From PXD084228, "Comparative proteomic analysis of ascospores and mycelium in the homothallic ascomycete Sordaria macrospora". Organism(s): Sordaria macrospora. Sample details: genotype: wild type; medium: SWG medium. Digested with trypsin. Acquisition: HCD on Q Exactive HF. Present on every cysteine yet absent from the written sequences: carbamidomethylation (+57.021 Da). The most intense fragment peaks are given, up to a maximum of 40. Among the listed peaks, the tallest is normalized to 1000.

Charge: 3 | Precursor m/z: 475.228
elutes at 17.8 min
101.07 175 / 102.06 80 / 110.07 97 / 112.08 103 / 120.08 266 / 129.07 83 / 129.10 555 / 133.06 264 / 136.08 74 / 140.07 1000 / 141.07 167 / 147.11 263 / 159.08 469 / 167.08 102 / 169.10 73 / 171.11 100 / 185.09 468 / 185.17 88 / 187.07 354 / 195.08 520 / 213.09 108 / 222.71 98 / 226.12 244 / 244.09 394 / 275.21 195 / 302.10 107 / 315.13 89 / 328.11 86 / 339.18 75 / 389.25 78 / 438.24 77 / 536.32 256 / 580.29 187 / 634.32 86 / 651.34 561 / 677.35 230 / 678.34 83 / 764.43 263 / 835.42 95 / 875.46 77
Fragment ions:
mz,ion
101.07,imm Q
102.06,a1
120.08,imm F
129.10,y1-H2O
147.11,y1
213.09,b2-H2O
275.21,y2
302.10,internal-DAD
315.13,internal-ADQ
328.11,b3-H2O
389.25,y3
438.24,y7-NH3^2
536.32,y4
634.32,y5-NH3
651.34,y5
764.43,y6
875.46,y7-NH3
Interpretation: ETDADQIDFNKK
Reliability: 99%
Not ruled out: none in contention
Chemical formula: C60H94N16O24
Calculated mass: 1422.6627 Da
Share of listed intensity explained: 38%
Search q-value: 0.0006
From protein: Protein phosphatase PP2A regulatory subunit B (SMACR_04241, A0A8S8ZUE0)
Residues: 443-454
Measured neutral mass: 1422.662 Da
Order not shown by the fragments: E1-Q6